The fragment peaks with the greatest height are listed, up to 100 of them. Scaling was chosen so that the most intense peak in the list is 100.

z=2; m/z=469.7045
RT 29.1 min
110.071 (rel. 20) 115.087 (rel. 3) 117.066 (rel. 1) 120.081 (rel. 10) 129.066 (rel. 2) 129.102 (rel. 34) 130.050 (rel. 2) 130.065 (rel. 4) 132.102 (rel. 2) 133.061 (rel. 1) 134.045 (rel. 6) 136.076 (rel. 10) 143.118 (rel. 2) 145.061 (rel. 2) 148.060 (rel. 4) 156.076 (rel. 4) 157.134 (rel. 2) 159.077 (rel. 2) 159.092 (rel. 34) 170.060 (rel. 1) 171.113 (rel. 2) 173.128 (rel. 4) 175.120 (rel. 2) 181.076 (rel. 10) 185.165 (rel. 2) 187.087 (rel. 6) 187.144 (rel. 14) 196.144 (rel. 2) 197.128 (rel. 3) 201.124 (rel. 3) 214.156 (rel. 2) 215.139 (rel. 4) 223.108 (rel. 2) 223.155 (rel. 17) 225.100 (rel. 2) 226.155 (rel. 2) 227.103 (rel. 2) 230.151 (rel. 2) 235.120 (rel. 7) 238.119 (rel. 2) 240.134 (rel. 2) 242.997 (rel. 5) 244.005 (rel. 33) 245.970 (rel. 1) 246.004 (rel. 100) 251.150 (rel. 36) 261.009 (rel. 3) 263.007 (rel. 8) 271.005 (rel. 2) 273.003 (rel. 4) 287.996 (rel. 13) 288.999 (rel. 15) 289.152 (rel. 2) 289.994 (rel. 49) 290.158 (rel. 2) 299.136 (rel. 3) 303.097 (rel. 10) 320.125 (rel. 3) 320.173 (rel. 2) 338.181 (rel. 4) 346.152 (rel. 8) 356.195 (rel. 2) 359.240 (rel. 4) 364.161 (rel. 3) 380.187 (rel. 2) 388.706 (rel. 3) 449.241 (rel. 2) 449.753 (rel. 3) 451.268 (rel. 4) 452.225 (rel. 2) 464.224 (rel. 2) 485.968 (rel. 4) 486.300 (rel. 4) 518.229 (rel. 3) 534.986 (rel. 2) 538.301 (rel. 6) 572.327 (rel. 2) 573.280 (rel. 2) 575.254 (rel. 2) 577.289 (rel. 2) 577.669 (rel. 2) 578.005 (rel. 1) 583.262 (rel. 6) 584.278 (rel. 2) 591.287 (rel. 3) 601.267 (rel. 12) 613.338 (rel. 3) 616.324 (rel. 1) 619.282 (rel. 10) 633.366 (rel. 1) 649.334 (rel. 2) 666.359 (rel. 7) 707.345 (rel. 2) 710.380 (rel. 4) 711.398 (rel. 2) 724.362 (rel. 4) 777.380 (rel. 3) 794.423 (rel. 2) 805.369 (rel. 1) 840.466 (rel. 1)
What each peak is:
- 134.05: y1
- 320.13: y2
- 575.25: y5
- 235.12: b2
- 364.16: b3
- 518.23: b5
- 619.28: b6
- 805.37: b7
- 346.15: b3-H2O
- 601.27: b6-H2O
- 591.29: a6
- 110.07: Imm-H
- 159.09: Imm-W
Match: HPEPGTWD (0.95)
Modifications: none; Theoretical neutral mass: 937.3930 Da; Precursor error: +1.5 ppm; Share of listed intensity explained: 17%; Cleavages seen: 5 of 7; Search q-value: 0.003; Observed mass: 937.394 Da; Order not shown by the fragments: H1-P2, P4-G5

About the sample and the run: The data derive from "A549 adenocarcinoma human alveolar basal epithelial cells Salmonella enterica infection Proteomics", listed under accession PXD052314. The study covers Escherichia coli and Homo sapiens. The sample: strain: A549; material: cells. No protease digestion was performed before the peptides were measured. Instrument used: Orbitrap Exploris 480. Fragmentation used: HCD.